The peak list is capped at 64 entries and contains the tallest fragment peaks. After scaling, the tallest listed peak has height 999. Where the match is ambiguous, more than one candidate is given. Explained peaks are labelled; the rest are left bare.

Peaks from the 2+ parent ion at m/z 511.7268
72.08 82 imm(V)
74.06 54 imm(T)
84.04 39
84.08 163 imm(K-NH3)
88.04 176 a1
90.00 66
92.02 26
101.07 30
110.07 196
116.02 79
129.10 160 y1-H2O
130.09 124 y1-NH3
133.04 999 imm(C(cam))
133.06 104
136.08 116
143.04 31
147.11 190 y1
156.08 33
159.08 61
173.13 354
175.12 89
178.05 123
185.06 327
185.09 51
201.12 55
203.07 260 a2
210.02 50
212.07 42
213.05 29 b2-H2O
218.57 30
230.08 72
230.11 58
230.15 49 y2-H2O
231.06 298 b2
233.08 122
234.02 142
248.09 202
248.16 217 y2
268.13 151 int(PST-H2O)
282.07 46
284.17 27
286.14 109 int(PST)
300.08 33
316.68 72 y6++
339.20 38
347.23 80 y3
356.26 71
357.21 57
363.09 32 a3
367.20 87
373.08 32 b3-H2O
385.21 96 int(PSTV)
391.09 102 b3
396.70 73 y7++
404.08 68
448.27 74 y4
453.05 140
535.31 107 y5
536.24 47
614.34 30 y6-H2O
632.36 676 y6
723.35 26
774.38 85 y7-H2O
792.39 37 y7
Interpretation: DDC[Carbamidomethyl]PSTVTK
Probability correct: 99%
PTMs: carbamidomethylation on C3 | Elemental formula: C40H67N11O18S | Theoretical neutral mass: 1021.4386 Da | Backbone bonds with an ion: 7 of 8 | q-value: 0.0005 | Protein match: Resistin-like gamma (Retnlg, Q8K426) | Residues: 49-57 | Organism: Mus musculus | Measured neutral mass: 1021.439 Da | Residues whose order the peaks leave open: none

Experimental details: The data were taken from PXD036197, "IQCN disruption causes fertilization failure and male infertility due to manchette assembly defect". The origin of the sample is Mus musculus. Experimental condition: strain: C57BL/6J; material: testis; time: 8 weeks of age; extract: calmodulin immunoprecipitation eluate. The peptides result from digestion with trypsin. The experiment used Q Exactive HF as its mass spectrometer. Peaks come from MaxQuant's processed lists, in which most multiply charged fragments are given as 1+.